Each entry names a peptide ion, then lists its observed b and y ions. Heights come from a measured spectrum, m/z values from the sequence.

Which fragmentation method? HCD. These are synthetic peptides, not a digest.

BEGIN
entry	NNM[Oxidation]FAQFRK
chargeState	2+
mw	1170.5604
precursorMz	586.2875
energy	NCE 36
mz|I(rel)|Ion
147.11|6|y1
229.09|45|b2
303.21|16|y2
376.13|23|b3
450.28|20|y3
472.24|7|y7++
529.27|6|y8++
578.34|41|y4
649.38|86|y5
796.45|100|y6
943.48|16|y7
END

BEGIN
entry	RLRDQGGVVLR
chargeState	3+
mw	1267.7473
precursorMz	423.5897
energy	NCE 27
mz|I(rel)|Ion
175.12|61|y1
194.14|3|y3++
213.65|7|b3++
243.67|4|y4++
270.19|3|b2
271.16|100|b4++
288.20|15|y2
335.19|6|b5++
363.70|3|b6++
387.27|46|y3
392.21|4|b7++
441.75|33|b8++
486.34|11|y4
491.28|84|b9++
500.29|6|y9++
541.32|13|b4
543.36|17|y5
547.83|52|b10++
556.83|32|y10++
600.38|21|y6
728.44|31|y7
END

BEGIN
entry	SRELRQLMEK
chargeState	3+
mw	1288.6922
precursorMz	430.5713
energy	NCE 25
mz|I(rel)|Ion
147.11|22|y1
276.16|3|y2
321.69|3|b5++
373.18|12|b3
385.72|3|b6++
407.20|2|y3
442.26|17|b7++
459.27|22|y7++
507.78|38|b8++
523.79|5|y8++
572.30|100|b9++
642.37|3|b5
END

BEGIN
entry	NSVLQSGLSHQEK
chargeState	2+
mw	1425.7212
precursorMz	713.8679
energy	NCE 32
mz|I(rel)|Ion
147.11|6|y1
202.08|51|b2
276.16|5|y2
301.15|100|b3
404.21|8|y3
414.23|14|b4
443.22|2|y8++
507.25|7|y9++
541.27|20|y4
563.80|13|y10++
613.33|9|y11++
628.30|27|y5
656.85|5|y12++
686.35|2|b7
741.39|7|y6
798.41|35|y7
885.44|82|y8
886.46|31|b9
1013.50|39|y9
1023.52|3|b10
1126.59|70|y10
1151.58|2|b11
1225.65|9|y11
1280.62|2|b12
END

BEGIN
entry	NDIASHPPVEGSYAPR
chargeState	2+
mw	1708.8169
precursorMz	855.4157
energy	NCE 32
mz|I(rel)|Ion
230.08|8|b2
272.17|2|y2
343.16|12|b3
414.20|4|b4
488.25|2|y9++
501.23|4|b5
536.77|23|y10++
605.30|8|y11++
638.29|13|b6
648.82|2|y12++
650.33|7|y6
684.34|4|y13++
735.34|2|b7
740.88|7|y14++
779.37|2|y7
878.44|1|y8
975.49|15|y9
1060.51|1|b10
1072.54|100|y10
1209.60|6|y11
1296.63|5|y12
1367.67|5|y13
END

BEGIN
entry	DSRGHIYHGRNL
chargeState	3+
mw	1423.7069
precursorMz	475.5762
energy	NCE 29
mz|I(rel)|Ion
132.10|3|y1
277.13|30|b5++
298.67|76|y5++
333.67|46|b6++
380.20|63|y6++
402.25|1|y3
415.20|28|b7++
436.74|30|y7++
459.27|76|y4
483.73|15|b8++
533.78|3|y9++
553.25|99|b5
596.33|100|y5
647.31|3|b11++
655.35|3|y11++
666.33|46|b6
759.39|49|y6
829.40|28|b7
872.47|3|y7
END

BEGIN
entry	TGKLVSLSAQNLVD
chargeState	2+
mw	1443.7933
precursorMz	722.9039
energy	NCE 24
mz|I(rel)|Ion
134.04|2|y1
159.08|2|b2
233.11|31|y2
287.17|10|b3
346.20|5|y3
400.26|10|b4
460.24|5|y4
493.29|7|b10++
499.32|60|b5
550.31|58|b11++
586.36|13|b6
588.30|6|y5
606.85|100|b12++
656.39|35|b13++
659.34|5|y6
699.44|33|b7
746.37|14|y7
786.47|11|b8
857.51|6|b9
859.45|3|y8
946.48|16|y9
985.57|14|b10
1045.55|1|y10
1099.61|19|b11
1158.64|1|y11
1212.69|23|b12
END

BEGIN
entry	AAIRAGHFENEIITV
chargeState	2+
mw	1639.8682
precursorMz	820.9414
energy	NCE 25
mz|I(rel)|Ion
219.13|11|y2
332.22|4|y3
412.27|2|b4
477.25|2|b9++
534.27|6|b10++
540.33|1|b6
598.79|95|b11++
655.34|100|b12++
677.38|5|b7
711.88|63|b13++
762.40|22|b14++
824.45|3|b8
953.50|4|b9
1067.54|1|b10
1196.58|4|b11
1309.66|6|b12
1422.75|3|b13
END

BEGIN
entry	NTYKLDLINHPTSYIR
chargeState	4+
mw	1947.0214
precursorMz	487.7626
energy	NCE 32
mz|I(rel)|Ion
175.12|16|y1
216.10|8|b2
288.20|5|y2
367.53|2|y9+++
368.70|44|y6++
437.23|19|y7++
451.27|6|y3
494.25|44|y8++
523.96|14|y13+++
538.30|22|y4
550.80|39|y9++
578.32|13|y14+++
607.34|26|y10++
612.00|7|y15+++
639.35|23|y5
664.85|26|y11++
721.39|38|y12++
735.37|5|b6
736.40|100|y6
785.44|11|y13++
848.45|1|b7
873.46|8|y7
961.54|1|b8
987.50|9|y8
1100.58|2|y9
END

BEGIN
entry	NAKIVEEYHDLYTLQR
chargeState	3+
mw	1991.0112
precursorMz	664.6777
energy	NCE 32
mz|I(rel)|Ion
175.12|21|y1
186.09|16|b2
303.18|8|y2
314.18|9|b3
416.26|10|y3
427.27|25|b4
517.31|31|y4
523.27|46|y8++
526.33|4|b5
542.77|6|b9++
600.29|28|b10++
604.81|22|y9++
655.38|4|b6
656.83|6|b11++
669.33|16|y10++
680.37|58|y5
733.85|25|y11++
783.38|72|y12++
788.89|2|b13++
793.46|56|y6
839.93|67|y13++
845.43|2|b14++
903.97|30|y14++
908.48|100|y7
939.49|3|y15++
947.48|9|b8
1045.54|38|y8
1208.61|15|y9
1337.65|9|y10
1466.69|9|y11
1565.76|2|y12
END

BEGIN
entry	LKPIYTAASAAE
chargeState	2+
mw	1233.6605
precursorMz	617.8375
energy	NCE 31
mz|I(rel)|Ion
148.06|96|y1
219.10|100|y2
242.19|34|b2
290.13|8|y3
339.24|3|b3
377.17|7|y4
394.24|4|b7++
429.76|7|b8++
448.20|4|y5
452.32|3|b4
508.79|3|b10++
519.24|2|y6
620.29|4|y7
716.43|4|b6
783.35|2|y8
787.47|7|b7
858.51|11|b8
945.54|15|b9
993.49|5|y10
1016.58|24|b10
1087.61|12|b11
END

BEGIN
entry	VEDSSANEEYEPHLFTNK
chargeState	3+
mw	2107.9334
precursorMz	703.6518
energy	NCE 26
mz|I(rel)|Ion
147.11|5|y1
229.12|82|b2
261.16|8|y2
344.15|25|b3
362.20|15|y3
380.21|1|y6++
428.74|15|y7++
431.18|5|b4
493.26|3|y8++
509.27|22|y4
518.21|2|b5
574.79|6|y9++
589.25|2|b6
622.36|9|y5
639.31|9|y10++
703.83|14|y11++
759.41|5|y6
760.85|28|y12++
796.37|28|y13++
832.33|2|b8
839.89|28|y14++
856.47|56|y7
883.41|33|y15++
940.92|100|y16++
961.37|2|b9
985.51|16|y8
1005.44|28|y17++
1148.57|20|y9
1277.62|13|y10
1406.66|6|y11
1520.70|7|y12
END